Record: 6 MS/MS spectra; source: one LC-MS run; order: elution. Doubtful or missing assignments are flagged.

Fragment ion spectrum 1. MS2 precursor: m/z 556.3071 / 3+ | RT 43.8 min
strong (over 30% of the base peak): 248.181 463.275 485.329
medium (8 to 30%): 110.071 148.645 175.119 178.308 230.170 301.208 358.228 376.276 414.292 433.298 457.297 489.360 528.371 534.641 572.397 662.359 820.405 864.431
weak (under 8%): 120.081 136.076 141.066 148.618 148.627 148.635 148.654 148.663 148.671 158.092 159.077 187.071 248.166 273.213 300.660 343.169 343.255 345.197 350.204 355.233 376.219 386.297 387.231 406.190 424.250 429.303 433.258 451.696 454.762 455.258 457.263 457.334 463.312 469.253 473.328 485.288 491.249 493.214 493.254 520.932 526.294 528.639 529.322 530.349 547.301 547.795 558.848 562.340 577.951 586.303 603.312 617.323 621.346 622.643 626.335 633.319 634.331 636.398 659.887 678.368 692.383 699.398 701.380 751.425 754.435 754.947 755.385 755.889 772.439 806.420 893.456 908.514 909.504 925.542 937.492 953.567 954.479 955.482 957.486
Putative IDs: {"(+229.16)-LYDANSHM(+15.99)LK(+229.16) as its M+1 isotope": "90%"}
Peaks accounted for:
110.071: immonium H
136.076: immonium Y
230.170: intact tag
343.255: b1
355.233: y4-CH4SO^2
376.276: y1
387.231: y4^2
489.360: y2
534.641: precursor-CH4SO^3
572.397: y3-CH4SO
621.346: b3
636.398: y3
692.383: b4
806.420: b5
893.456: b6

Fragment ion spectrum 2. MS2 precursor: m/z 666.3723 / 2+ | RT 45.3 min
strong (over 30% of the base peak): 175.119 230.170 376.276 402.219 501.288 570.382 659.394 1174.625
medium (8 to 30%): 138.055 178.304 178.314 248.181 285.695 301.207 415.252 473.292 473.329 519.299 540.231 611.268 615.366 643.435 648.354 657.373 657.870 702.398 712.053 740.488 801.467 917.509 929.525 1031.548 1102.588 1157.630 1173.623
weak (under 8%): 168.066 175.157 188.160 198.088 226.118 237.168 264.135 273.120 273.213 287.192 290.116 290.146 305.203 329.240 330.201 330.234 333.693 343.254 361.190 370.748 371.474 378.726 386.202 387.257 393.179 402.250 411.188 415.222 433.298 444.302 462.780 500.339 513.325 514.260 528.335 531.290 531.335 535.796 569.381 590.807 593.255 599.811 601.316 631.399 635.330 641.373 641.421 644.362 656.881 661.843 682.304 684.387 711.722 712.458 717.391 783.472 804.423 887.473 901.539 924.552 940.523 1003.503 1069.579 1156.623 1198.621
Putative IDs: {"(+229.16)-ANLSSVQIDR": "90%"}
Peaks accounted for:
175.119: y1
230.170: intact tag
273.120: y2-NH3
273.213: a1
290.146: y2
301.207: b1
386.202: y3-NH3
387.257: a2
415.252: b2
500.339: a3
514.260: y4-NH3
528.335: b3
531.290: y4
615.366: b4
657.373: precursor-H2O^2
657.870: precursor-NH3^2
684.387: b5-H2O
702.398: b5
717.391: y6
801.467: b6
804.423: y7
917.509: y8
929.525: b7
1031.548: y9
1157.630: b9

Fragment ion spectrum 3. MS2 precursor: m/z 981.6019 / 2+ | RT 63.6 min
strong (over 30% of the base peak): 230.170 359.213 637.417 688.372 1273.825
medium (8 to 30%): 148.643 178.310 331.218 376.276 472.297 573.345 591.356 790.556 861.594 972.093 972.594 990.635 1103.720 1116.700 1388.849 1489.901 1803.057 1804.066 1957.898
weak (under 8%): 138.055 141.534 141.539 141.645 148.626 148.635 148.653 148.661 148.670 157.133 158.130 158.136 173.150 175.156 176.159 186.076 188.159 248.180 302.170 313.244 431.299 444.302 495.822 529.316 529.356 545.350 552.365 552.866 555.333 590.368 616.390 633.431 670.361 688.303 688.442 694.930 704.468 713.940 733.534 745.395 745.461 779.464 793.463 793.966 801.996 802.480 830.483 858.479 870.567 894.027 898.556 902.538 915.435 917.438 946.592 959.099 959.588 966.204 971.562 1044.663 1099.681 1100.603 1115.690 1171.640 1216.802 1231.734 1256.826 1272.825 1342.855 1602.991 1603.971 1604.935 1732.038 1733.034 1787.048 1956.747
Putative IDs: {"(+229.16)-ELTN(+0.98)GILEAGK(+229.16)K(+229.16) as its M+1 isotope": "90%"}
Peaks accounted for:
230.170: intact tag
331.218: a1
359.213: b1
376.276: y1
444.302: a2
472.297: b2
545.350: a3
552.365: y6^2
552.866: y6^2 iso1
555.333: b3-H2O
573.345: b3
637.417: y8^2
670.361: b4-H2O
688.372: b4
694.930: y9^2
733.534: y2
745.395: b5
745.461: y10^2
790.556: y3
793.463: b11^2
793.966: b11^2 iso1
801.996: y11^2
830.483: a6
858.479: b6
861.594: y4
971.562: b7
972.093: precursor-H2O^2
972.594: precursor-NH3^2
990.635: y5
1100.603: b8
1103.720: y6
1171.640: b9
1216.802: y7
1273.825: y8
1388.849: y9
1489.901: y10
1602.991: y11

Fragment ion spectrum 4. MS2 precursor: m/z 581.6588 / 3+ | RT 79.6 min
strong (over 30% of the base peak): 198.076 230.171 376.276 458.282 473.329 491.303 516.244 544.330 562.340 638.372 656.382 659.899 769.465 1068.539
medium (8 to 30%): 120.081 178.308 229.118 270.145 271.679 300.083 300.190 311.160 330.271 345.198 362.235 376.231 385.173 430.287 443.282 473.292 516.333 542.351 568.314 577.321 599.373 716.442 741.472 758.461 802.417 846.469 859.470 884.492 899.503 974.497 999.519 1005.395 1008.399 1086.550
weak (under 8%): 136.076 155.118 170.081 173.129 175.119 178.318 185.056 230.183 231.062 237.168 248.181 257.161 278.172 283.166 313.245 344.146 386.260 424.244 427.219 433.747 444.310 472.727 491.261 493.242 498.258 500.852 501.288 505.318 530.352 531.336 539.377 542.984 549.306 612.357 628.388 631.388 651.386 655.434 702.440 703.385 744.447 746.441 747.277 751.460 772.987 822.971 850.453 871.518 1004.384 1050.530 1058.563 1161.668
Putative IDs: {"(+229.16)-DLPTLDDS(-18.01)LADK(+229.16)": "65%", "(+229.16)-DLPTLDDSLAD(-18.01)K(+229.16)": "20%"}
The fragments leave the site open.
Peaks accounted for (best match):
230.171: intact tag
300.083: int DDS(-18.01)
344.146: int LDD
345.198: b1
376.276: y1
427.219: int PTLD
430.287: a2
458.282: b2
473.292: y2-H2O
491.303: y2
544.330: y3-H2O
562.340: y3
628.388: a4
638.372: b4-H2O
656.382: b4
741.472: a5
744.447: y5
751.460: b5-H2O
769.465: b5
859.470: y6
884.492: b6
974.497: y7
999.519: b7
1050.530: b8-H2O
1068.539: b8

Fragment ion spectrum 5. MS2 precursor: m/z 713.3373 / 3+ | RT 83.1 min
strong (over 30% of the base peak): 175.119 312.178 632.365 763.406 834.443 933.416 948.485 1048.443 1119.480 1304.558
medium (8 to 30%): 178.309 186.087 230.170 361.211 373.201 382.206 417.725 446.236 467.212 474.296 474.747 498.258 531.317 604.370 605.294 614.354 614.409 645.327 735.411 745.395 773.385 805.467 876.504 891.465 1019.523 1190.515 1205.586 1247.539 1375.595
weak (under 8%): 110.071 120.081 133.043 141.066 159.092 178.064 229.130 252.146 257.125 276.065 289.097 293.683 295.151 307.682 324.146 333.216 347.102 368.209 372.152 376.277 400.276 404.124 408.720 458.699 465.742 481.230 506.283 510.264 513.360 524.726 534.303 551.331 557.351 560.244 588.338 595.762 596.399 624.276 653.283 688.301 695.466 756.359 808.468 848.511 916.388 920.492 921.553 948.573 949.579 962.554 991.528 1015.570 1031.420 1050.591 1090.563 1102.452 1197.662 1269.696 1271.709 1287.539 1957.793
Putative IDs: {"(+229.16)-MLGTMAGGAADC(+57.02)QFWHR": "99%"}
Peaks accounted for:
110.071: immonium H
120.081: immonium F
133.043: immonium C(cam)
159.092: immonium W
175.119: y1
186.087: int AGG
230.170: intact tag
257.125: int AGGA
276.065: int DC(+57.02)
289.097: int C(+57.02)Q
295.151: y2-NH3
312.178: y2
324.146: int WH
333.216: a1
347.102: int ADC(+57.02)
361.211: b1
404.124: int DC(+57.02)Q
458.699: y6-NH3^2
467.212: y6^2
474.296: b2
481.230: y3-NH3
498.258: y3
524.726: y7^2
531.317: b3
560.244: y8^2
595.762: y9^2
604.370: a4
614.354: b4-H2O
624.276: y10^2
632.365: b4
645.327: y4
688.301: y12^2
735.411: a5
745.395: b5-H2O
756.359: y5-NH3
763.406: b5
773.385: y5
834.443: b6
891.465: b7
916.388: y6-NH3
920.492: a8
933.416: y6
948.485: b8
991.528: a9
1019.523: b9
1031.420: y7-NH3
1048.443: y7
1090.563: b10
1102.452: y8-NH3
1119.480: y8
1190.515: y9
1205.586: b11
1247.539: y10
1287.539: y11-NH3
1304.558: y11
1375.595: y12

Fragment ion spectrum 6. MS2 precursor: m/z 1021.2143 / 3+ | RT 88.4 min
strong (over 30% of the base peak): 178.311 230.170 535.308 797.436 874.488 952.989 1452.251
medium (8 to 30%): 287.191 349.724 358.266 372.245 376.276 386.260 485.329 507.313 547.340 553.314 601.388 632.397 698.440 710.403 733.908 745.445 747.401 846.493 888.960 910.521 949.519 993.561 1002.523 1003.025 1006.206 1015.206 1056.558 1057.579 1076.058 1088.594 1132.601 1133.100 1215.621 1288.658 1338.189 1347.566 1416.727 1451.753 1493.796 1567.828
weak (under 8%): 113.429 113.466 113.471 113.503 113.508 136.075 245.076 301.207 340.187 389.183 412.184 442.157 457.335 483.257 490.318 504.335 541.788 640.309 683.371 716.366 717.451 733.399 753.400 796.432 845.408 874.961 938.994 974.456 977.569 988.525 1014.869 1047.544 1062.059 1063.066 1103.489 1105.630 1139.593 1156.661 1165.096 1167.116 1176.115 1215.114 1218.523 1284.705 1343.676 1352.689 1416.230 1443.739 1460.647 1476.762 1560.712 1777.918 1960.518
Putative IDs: {"(+229.16)-GVVFTTDRPYQPGEQVFISYGNK(+229.16) as its M+1 isotope": "99%"}
Peaks accounted for:
136.075: immonium Y
230.170: intact tag
287.191: b1
358.266: a2
376.276: y1
386.260: b2
389.183: int PYQ
412.184: int QPGE
457.335: a3
485.329: b3
490.318: y2
547.340: y3
553.314: b8^2
632.397: b4
683.371: b10^2
710.403: y4
747.401: b11^2
797.436: y5
888.960: b14^2
910.521: y6
949.519: b7
952.989: b15^2
1002.523: b16^2
1003.025: b16^2 iso1
1014.869: precursor-H2O^3
1015.206: precursor-NH3^3
1047.544: y16-H2O^2
1056.558: y16^2
1057.579: y7
1076.058: b17^2
1088.594: b8-NH3
1105.630: b8
1132.601: b18^2
1133.100: b18^2 iso1
1156.661: y8
1167.116: b19-H2O^2
1176.115: b19^2
1215.114: y19^2
1215.621: y19^2 iso1
1284.705: y9
1288.658: y20^2
1338.189: y21^2
1476.762: b11-NH3
1493.796: b11
1567.828: y12

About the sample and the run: In terms of species, the sample is from Arabidopsis thaliana. The study asks how the phytochromobilin synthase gene HY2 takes part in the salt stress response of Arabidopsis. Seedlings of wild type (Col-4) and the hy2 mutant were treated with 200 mM NaCl or water (mock) for 5 h. Proteins were compared by TMT6-labelled quantitative proteomics with peptide pre-fractionation. Recorded for this sample: strain: Col-4; material: seedlings; genotype: wild type; medium: half-strength Murashige and Skoog, 1% sucrose, agar; fraction: 5. Proteolytic enzyme: trypsin. Peptides were fragmented with HCD and the spectra were recorded on Orbitrap Fusion Lumos.